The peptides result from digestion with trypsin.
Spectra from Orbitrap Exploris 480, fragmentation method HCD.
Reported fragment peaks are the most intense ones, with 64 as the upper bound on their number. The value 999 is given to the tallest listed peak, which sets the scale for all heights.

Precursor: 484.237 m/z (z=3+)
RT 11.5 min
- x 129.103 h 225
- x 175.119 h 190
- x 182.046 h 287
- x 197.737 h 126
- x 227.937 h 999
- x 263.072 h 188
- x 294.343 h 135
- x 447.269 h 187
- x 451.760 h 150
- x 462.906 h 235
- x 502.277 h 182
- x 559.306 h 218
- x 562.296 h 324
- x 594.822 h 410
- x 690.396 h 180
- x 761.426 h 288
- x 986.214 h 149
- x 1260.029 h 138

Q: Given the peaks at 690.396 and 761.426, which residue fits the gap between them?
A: Observed difference: 71.030. Matching residue: alanine (A). Residue mass: 71.037.

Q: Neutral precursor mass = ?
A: A neutral mass of 1449.689 Da follows from (m/z − 1.00728) × 3.

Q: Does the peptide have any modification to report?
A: Yes. The peptide carries the following: oxidation on M2.

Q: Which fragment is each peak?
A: y1 = 175.119 | b2 = 263.072 | y4 = 447.269 | prec-CH4SO³⁺ = 462.906 | y9²⁺ = 502.277 | y10²⁺ = 559.306 | y5 = 562.296 | y11²⁺ = 594.822 | y6 = 690.396 | y7 = 761.426

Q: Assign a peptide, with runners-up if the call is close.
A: DM[Oxidation]ANEIAKDSKGR
Confidence: near certain, 99%